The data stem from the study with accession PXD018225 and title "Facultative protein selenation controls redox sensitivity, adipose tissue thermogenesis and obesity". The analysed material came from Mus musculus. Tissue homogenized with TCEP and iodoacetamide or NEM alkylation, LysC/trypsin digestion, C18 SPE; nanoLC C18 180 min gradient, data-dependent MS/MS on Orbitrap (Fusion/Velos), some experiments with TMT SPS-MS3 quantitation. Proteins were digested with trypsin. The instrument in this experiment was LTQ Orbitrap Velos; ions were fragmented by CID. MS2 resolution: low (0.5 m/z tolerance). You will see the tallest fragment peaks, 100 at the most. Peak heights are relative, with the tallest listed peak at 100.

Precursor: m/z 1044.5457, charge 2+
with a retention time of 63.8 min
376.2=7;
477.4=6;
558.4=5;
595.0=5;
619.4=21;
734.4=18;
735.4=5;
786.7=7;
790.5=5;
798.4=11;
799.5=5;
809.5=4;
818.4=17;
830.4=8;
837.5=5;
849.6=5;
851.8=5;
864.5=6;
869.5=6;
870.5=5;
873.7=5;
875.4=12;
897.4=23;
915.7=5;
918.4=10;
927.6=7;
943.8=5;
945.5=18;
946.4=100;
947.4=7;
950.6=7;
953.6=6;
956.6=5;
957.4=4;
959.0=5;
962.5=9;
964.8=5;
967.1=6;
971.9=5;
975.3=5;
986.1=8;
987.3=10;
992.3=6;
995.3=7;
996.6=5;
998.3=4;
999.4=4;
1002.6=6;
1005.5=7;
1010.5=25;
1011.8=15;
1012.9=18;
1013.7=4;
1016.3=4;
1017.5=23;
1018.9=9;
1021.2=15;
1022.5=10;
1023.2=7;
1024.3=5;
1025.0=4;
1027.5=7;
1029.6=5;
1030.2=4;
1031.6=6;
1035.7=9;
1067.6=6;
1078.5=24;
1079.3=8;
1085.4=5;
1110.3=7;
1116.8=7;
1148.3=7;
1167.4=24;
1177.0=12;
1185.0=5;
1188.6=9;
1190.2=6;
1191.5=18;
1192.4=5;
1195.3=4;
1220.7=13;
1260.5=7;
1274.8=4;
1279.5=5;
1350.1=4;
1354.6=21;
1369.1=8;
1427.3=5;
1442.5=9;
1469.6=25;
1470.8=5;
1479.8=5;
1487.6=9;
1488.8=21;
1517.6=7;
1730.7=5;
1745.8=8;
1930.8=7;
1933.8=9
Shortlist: {"(tmt)-LC(nem)YYIGATDDAATK(tmt)": "99%"}
PTMs: a TMT 6/10/11-plex tag on the N-terminus, N-ethylmaleimide on C2 and a TMT 6/10/11-plex tag on K14
Formula: C88[13C]8H148N18[15N]2O29S
Monoisotopic mass: 2087.0651 Da
Matched intensity: 25%
Backbone bonds with an ion: 8 of 13
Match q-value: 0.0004
Taxon: Mus musculus
Order taken from the database: C2-Y4, T8-D10
Annotated peaks:
y(1) 376.2
y(2) 477.4
y(4) 619.4
y(5) or b(3) 734.4
a(4) 869.5
b(4) 897.4
y(7) 950.6
b(5) 1010.5
precursor-H2O^2 1035.7
b(6) 1067.6
y(9) 1078.5
y(9) iso1 1079.3
y(10) 1191.5
y(10) iso1 1192.4
b(9) or y(11) 1354.6
b(10) 1469.6
b(10) iso1 1470.8
y(13) 1745.8